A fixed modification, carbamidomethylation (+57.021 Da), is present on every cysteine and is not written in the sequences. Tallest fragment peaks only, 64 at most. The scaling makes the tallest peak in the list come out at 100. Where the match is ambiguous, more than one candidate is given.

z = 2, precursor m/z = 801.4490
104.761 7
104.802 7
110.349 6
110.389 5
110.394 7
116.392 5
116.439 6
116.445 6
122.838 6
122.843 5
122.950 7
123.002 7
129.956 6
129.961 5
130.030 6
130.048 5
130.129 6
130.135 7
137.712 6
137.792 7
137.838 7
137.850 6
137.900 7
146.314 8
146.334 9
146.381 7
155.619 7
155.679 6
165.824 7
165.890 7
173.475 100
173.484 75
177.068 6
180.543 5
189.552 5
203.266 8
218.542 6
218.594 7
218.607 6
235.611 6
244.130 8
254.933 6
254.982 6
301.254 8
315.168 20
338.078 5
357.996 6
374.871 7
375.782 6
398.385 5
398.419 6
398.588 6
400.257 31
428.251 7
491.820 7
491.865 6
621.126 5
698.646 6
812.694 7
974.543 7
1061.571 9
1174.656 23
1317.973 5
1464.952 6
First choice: TAAAILSGVAAFEPGVK
Match confidence: strong, 90%
Alternative assignments: none in contention
Mods: none
Formula: C73H120N18O22
Precursor mass error: +0.6 ppm
Intensity explained: 17%
From protein: Cobyrinate a,c-diamide synthase (cobB-1, Q72F13)
Residues: 128-144
Species: Nitratidesulfovibrio vulgaris
Precursor neutral mass: 1600.883 Da
Fragment assignments:
  400.26 y4
  974.54 y10
  1061.57 y11
  1174.66 y12
  244.13 b3
  315.17 b4
  428.25 b5

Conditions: Biological source: Nitratidesulfovibrio vulgaris str. Hildenborough. Sample conditions: strain: Hildenborough DSM 644; material: whole cell pellet; treatment: no sulfamethoxazole; dose: 0 µM; medium: hydrogen, acetate, sulfate; time: day 31, late stationary phase; extract: tryptic digest of crude extract. The proteins underwent trypsin digestion. Data were collected with HCD fragmentation on Orbitrap Fusion.